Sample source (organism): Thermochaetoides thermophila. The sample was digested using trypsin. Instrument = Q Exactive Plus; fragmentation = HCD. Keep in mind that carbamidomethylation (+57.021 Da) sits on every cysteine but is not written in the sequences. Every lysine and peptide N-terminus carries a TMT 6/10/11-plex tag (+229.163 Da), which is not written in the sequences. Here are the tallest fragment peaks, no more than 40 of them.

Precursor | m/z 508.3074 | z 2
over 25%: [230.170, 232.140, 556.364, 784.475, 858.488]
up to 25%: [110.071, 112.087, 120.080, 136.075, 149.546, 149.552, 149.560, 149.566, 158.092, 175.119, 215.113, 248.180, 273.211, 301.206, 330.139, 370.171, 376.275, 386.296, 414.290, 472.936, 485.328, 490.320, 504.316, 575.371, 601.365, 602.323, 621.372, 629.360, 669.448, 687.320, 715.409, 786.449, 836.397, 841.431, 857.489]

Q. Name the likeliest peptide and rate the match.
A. AIAALDGR
Confidence: confident, 99%
Lower-ranked matches: -

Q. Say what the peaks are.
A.
immonium R-NH3 112.087
y1-NH3 158.092
y1 175.119
y2-NH3 215.113
whole tag 230.170
y2 232.140
a1 273.211
b1 301.206
y3-NH3 330.139
a2 386.296
b2 414.290
b3 485.328
b4 556.364
y6 602.323
b5 669.448
y7 715.409
b6 784.475

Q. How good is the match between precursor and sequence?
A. The deviation from the calculated m/z of 508.3085 is -2.2 ppm.

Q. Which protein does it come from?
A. RRM domain-containing protein (CTHT_0026230, G0S6C1, Chaetomium thermophilum), residues 114 to 121.

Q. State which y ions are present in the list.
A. y1, y2, y6 and y7.